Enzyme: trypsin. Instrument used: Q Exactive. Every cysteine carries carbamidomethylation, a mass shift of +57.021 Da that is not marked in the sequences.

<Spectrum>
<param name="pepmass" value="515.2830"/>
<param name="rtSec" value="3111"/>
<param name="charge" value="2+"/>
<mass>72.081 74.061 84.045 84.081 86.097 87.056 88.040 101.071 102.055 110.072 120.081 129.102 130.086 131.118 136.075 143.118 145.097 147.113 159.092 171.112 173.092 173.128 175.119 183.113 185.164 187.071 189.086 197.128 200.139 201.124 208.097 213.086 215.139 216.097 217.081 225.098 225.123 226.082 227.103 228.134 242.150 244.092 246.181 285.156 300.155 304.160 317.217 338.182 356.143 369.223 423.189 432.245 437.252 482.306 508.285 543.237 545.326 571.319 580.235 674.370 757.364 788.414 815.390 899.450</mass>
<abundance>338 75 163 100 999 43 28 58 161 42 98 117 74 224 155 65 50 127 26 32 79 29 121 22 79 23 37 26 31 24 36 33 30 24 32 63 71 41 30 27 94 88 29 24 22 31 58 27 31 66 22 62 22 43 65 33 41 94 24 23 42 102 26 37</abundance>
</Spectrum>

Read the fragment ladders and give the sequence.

The precursor m/z of 515.2830 at charge 2+ translates to a neutral mass of 1028.551 Da.

y ladder, starting at 19.018 for water plus a proton, read from the C-terminus:
y1 147.113: +128.095 = K
y2 246.181: +99.068 = V
y3 317.217: +71.036 = A
y4 432.245: +115.028 = D
y5 545.326: +113.081 = L/I
y6 674.370: +129.044 = E
y7 788.414: +114.044 = N
Taking the last y ion from MH+ leaves 241.14 = possibly L/I + Q (order not shown)

Combined: <gap 241.14>NELDAVK. These steps give only the mass of each gap. I and L are not distinguished.

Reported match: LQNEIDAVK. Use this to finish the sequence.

241.14 Da is LQ, whose residues add up to 241.143.
Peptide mass: 1028.550 Da (calculated).

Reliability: 99%
Matched peaks: 147.113 [y1], 246.181 [y2], 317.217 [y3], 432.245 [y4], 545.326 [y5], 674.370 [y6], 788.414 [y7], 242.150 [b2], 129.102 [y1-H2O], 130.086 [y1-NH3], 899.450 [y8-NH3], 225.123 [b2-NH3], 338.182 [b3-H2O], 143.118 [internal AV-CO], 171.112 [internal AV], 187.071 [internal DA], 216.097 [internal NE-CO], 226.082 [internal NE-H2O], 244.092 [internal NE], 300.155 [internal IDA], 72.081 [immonium V], 84.045 [immonium E-H2O], 84.081 [immonium K-NH3], 86.097 [immonium L/I], 87.056 [immonium N], 88.040 [immonium D], 101.071 [immonium Q], 102.055 [immonium E]